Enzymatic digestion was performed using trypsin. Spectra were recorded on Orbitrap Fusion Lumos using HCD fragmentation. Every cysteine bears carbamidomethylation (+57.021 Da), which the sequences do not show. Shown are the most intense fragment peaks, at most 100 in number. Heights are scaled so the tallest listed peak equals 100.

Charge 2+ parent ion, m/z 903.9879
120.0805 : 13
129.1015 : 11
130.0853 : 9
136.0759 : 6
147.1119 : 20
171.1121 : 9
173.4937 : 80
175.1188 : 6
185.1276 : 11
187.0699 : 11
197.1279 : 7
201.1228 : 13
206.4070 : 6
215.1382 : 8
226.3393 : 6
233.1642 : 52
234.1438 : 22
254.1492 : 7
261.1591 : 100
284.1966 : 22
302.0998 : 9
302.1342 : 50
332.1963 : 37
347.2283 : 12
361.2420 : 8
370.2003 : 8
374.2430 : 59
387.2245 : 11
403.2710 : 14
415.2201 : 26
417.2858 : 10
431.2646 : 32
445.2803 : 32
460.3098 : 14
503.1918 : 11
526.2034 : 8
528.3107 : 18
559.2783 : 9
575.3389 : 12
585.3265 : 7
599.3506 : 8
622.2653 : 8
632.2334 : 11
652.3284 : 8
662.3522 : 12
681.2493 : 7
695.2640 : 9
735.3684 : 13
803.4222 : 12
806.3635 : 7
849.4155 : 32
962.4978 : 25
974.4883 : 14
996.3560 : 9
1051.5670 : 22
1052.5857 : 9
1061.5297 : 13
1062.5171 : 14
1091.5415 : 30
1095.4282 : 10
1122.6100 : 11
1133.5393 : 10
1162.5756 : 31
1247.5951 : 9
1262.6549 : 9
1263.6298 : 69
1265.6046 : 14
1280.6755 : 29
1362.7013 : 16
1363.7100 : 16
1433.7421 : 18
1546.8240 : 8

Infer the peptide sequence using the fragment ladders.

Precursor m/z 903.9879 at 2+ works out to 1805.961 Da neutral mass.

y ions read from the C-terminal end; the starting point is water plus a proton (19.018):
y1 147.1119: +128.0941 = K
y2 234.1438: +87.0319 = S
y3 347.2283: +113.0845 = L/I
y4 460.3098: +113.0815 = L/I
y5 575.3389: +115.0291 = D
y6 735.3684: +160.0295 = C(+57.02)
y7 849.4155: +114.0471 = N
y8 962.4978: +113.0823 = L/I
y9 1091.5415: +129.0437 = E
y10 1162.5756: +71.0341 = A
y11 1263.6298: +101.0542 = T
y12 1362.7013: +99.0715 = V
y13 1433.7421: +71.0408 = A
y14 1546.8240: +113.0819 = L/I
How far from the last y ion to MH+? 260.14 = possibly F + L/I

In the b series, reading runs from the N-terminus and begins at a proton (1.007):
b2 261.1591: +260.1518 = possibly F + L/I
b3 374.2430: +113.0839 = L/I
b4 445.2803: +71.0373 = A

Putting the steps together: <gap 260.1518>LAVTAELNCDLLSK. This is not a full sequence. I and L are not distinguished.

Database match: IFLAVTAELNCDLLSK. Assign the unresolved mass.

Gap 260.1518 -> IF (260.152)
Peptide mass: 1805.960 Da (calculated).

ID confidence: 99%
Peaks accounted for: immonium F (120.0805) | y1-H2O (129.1015) | y1-NH3 (130.0853) | y1 (147.1119) | internal-AV (171.1121) | internal-LA (185.1276) | internal-VT (201.1228) | a2 (233.1642) | y2 (234.1438) | b2 (261.1591) | internal-LAV (284.1966) | internal-TAE (302.1342) | internal-FLA (332.1963) | y3 (347.2283) | b3 (374.2430) | internal-TAEL (415.2201) | a4 (417.2858) | internal-FLAV (431.2646) | b4 (445.2803) | y4 (460.3098) | internal-LNCD (503.1918) | y5 (575.3389) | y6 (735.3684) | y7 (849.4155) | y8 (962.4978) | y9 (1091.5415) | y10 (1162.5756) | y11 (1263.6298) | y12 (1362.7013) | y12 13C (1363.7100) | y13 (1433.7421) | y14 (1546.8240)